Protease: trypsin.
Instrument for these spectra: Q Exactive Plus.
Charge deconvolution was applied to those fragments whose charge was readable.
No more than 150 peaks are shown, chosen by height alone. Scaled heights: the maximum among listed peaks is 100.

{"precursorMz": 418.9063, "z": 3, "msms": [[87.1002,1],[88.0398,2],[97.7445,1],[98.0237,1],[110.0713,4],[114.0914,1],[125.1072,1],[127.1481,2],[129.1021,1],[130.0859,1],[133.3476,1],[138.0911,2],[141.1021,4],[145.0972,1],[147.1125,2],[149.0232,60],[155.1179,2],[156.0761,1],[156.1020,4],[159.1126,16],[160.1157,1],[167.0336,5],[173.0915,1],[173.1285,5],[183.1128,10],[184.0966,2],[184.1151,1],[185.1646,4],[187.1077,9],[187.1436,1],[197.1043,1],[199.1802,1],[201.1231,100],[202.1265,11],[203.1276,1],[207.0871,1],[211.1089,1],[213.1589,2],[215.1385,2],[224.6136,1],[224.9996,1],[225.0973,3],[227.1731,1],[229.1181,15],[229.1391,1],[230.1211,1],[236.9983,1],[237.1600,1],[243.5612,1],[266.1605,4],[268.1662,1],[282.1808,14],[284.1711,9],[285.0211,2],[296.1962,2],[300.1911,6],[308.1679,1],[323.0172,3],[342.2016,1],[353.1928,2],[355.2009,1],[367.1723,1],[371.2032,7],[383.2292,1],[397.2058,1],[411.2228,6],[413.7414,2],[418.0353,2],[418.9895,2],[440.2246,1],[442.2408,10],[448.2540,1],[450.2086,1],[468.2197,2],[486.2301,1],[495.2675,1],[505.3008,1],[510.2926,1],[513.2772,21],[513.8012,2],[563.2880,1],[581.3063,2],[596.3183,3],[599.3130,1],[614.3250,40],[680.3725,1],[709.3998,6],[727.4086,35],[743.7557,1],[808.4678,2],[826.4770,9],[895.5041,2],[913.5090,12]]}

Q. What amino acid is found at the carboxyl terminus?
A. Lysine, symbol K.

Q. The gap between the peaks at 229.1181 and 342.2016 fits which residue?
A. Delta = 113.0835; match: leucine or isoleucine (L/I) (residue mass 113.0841).

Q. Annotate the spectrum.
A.
201.1231  a2+
614.3250  y6+
727.4086  y7+
513.2772  y5+
159.1126  internal-SV-CO
229.1181  b2+
282.1808  internal-LSV-H2O
913.5090  y9+
202.1265  a2+ M+1
442.2408  y4+
187.1077  internal-SV
826.4770  y8+
284.1711  y2+
371.2032  y3+
411.2228  b4-H2O+
300.1911  internal-LSV
709.3998  y7-H2O+
185.1646  internal-VL-CO
110.0713  Imm-H
266.1605  y2-H2O+
596.3183  y6-H2O+
225.0973  internal-SH
147.1125  y1+
88.0398  a1+
215.1385  internal-LT
413.7414  y8++
213.1589  internal-VL
808.4678  y8-H2O+
895.5041  y9-H2O+
513.8012  y10++
353.1928  y3-H2O+
230.1211  b2+ M+1
342.2016  b3+
367.1723  internal-AASH
355.2009  y7-H2O++
510.2926  b5-H2O+
448.2540  y9-H2O++
129.1021  y1-H2O+
187.1436  internal-LT-CO
495.2675  y5-H2O+
145.0972  internal-TA-CO
160.1157  internal-SV-CO M+1
130.0859  y1-NH3+
173.0915  internal-TA
203.1276  a2+ M+2
199.1802  internal-LL-CO
211.1089  b2-H2O+
197.1043  internal-SH-CO
207.0871  internal-SH-H2O
227.1731  internal-LL

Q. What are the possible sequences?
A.
* DLLSVLTAASHK | 99%

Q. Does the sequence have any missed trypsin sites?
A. No, none.

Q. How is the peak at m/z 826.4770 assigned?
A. Peak m/z 826.4770 -> y8+: the last 8 residues (VLTAASHK), charge 1+.

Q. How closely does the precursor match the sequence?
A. The theoretical value, m/z 418.9066, yields a relative error of -0.7 ppm.

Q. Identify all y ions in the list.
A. y1, y2, y3, y4, y5, y6, y7, y8, y9 and y10.